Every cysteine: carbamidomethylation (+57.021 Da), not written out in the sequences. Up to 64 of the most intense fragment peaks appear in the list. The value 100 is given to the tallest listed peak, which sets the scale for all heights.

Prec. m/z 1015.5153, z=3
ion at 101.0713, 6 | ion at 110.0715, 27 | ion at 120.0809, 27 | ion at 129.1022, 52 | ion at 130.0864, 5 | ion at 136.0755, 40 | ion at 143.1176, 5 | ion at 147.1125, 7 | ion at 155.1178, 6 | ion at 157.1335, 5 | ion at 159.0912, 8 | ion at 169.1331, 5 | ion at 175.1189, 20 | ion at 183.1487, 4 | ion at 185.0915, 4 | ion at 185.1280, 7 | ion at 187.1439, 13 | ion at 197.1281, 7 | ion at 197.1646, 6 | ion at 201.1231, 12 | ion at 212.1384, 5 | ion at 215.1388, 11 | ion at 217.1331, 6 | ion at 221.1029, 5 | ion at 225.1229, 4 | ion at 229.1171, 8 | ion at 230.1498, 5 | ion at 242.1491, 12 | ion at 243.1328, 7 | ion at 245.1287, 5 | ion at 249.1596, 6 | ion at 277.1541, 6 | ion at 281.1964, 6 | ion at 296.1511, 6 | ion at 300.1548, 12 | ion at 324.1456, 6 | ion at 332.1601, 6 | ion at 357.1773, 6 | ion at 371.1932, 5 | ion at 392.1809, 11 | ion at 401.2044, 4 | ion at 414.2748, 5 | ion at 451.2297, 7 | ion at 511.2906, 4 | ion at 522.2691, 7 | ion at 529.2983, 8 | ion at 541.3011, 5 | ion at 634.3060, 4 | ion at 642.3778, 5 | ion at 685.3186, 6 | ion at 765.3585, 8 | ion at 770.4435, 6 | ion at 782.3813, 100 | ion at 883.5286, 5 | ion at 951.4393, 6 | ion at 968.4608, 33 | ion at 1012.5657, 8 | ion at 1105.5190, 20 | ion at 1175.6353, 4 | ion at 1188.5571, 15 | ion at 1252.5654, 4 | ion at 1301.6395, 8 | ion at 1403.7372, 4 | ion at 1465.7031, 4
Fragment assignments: {"175.1189": "y1", "451.2297": "y3", "522.2691": "y4", "685.3186": "y5", "782.3813": "y6", "968.4608": "y7", "1105.5190": "y8", "1252.5654": "y9", "230.1498": "b2", "414.2748": "b4", "529.2983": "b5", "642.3778": "b6", "770.4435": "b7", "883.5286": "b8", "1012.5657": "b9", "1175.6353": "b10", "1403.7372": "b12", "765.3585": "y6-NH3", "951.4393": "y7-NH3", "1188.5571": "y9-CH4SO", "1301.6395": "y10-CH4SO", "212.1384": "b2-H2O", "511.2906": "b5-H2O", "157.1335": "internal LA-CO", "185.1280": "internal LA", "187.1439": "internal TL-CO", "197.1281": "internal TL-H2O", "201.1231": "internal DL-CO", "215.1388": "internal TL", "225.1229": "internal LE-H2O", "229.1171": "internal DL", "242.1491": "internal LQ", "243.1328": "internal LE", "249.1596": "internal YL-CO", "277.1541": "internal YL", "296.1511": "internal HW-CO", "300.1548": "internal LAD", "324.1456": "internal HW", "332.1601": "internal PYA", "357.1773": "internal DLQ", "371.1932": "internal QLE", "392.1809": "internal YLD", "401.2044": "internal TLAD", "101.0713": "imm. Q", "110.0715": "imm. H", "120.0809": "imm. F", "136.0755": "imm. Y", "159.0912": "imm. W"}
Plausible peptides:
1) KTLADLQLEYLDLYLM[Oxidation]HWPYAFER (prob. 99%)
Mods: oxidation on M16
Monoisotopic mass: 3043.5154 Da
Error: +2.9 ppm
Share of listed intensity explained: 81%
Backbone bonds with an ion: 17 of 23
Protein's organism: Homo sapiens
Residues whose order the peaks leave open: K1-T2, L3-A4, L11-D12, L13-L15, F22-E23

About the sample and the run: Source species: Homo sapiens. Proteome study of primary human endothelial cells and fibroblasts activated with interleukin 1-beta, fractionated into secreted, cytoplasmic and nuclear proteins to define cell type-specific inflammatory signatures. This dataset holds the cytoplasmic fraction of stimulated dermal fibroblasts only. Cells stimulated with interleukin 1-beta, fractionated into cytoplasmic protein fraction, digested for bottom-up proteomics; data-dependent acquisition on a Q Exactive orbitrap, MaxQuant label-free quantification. Conditions of this sample: material: primary fibroblasts; treatment: interleukin 1-beta; extract: cytoplasmic fraction; method: Q Exactive, data-dependent, label-free. Protease used: trypsin. Fragmentation mode: HCD.